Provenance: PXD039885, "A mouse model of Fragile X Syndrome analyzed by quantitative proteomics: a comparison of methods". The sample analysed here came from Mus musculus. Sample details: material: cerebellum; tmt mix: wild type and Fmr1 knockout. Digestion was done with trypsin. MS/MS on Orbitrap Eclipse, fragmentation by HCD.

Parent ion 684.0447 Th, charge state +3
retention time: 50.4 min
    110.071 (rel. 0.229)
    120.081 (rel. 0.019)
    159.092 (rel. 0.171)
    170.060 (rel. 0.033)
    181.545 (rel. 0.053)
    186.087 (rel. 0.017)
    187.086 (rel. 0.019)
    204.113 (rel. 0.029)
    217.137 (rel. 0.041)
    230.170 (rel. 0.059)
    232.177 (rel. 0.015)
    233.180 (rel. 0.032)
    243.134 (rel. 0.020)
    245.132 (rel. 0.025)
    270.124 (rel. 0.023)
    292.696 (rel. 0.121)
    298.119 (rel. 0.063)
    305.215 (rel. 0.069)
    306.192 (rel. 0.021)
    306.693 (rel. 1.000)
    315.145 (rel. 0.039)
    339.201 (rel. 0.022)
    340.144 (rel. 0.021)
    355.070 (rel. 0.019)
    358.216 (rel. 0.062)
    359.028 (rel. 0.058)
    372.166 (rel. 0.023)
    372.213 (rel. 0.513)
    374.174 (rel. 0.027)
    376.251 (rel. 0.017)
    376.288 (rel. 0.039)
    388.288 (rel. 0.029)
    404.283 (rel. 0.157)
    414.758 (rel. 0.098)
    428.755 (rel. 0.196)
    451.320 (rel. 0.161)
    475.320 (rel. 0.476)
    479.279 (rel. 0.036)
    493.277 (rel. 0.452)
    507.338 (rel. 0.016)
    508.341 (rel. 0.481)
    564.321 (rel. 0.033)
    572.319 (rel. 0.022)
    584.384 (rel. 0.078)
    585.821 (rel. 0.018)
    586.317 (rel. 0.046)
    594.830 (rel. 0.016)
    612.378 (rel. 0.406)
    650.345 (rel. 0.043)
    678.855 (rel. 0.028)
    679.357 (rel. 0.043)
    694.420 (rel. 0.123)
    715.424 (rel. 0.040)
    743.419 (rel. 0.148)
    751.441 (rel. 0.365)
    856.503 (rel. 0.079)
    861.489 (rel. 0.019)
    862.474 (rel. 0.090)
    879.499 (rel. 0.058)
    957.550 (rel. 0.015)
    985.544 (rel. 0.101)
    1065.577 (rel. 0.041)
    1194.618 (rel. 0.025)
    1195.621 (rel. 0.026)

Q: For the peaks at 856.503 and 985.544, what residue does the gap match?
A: The observed gap, 129.041, agrees with the residue mass of glutamate (E), 129.043.

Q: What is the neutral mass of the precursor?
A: The neutral mass is 2049.112 Da, from (m/z − 1.00728) × 3.

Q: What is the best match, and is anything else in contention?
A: [TMTpro]-VAHMIEWQGWGK[TMTpro]
Match probability: 99%

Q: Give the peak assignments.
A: 451.32 (y(1)); 508.34 (y(2)); 694.42 (y(3)); 751.44 (y(4)); 879.50 (y(5)); 1065.58 (y(6)); 1194.62 (y(7)); 404.28 (b(1)); 475.32 (b(2)); 612.38 (b(3)); 306.69 (b(3)^2+); 743.42 (b(4)); 372.21 (b(4)^2+); 856.50 (b(5)); 428.76 (b(5)^2+); 985.54 (b(6)); 493.28 (b(6)^2+); 586.32 (b(7)^2+); 650.35 (b(8)^2+); 678.86 (b(9)^2+); 339.20 (y(3)-NH3^2+); 862.47 (y(5)-NH3); 376.29 (a(1)); 584.38 (a(3)); 715.42 (a(4)); 957.55 (a(6)); 186.09 (int(QG)); 217.14 (int(MI-CO)); 243.13 (int(IE)); 245.13 (int(MI)); 315.15 (int(WQ)); 340.14 (int(AHM)); 372.17 (int(WQG)); 374.17 (int(MIE)); 110.07 (imm(H)); 159.09 (imm(W)); 305.22 (whole tag); 679.36 (b(9)^2+ isotope); 1195.62 (y(7) isotope)

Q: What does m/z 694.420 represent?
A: The annotation at m/z 694.420 is y(3), which stands for the last 3 residues (WGK), charge 1+.

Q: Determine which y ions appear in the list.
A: y1, y2, y3, y4, y5, y6 and y7.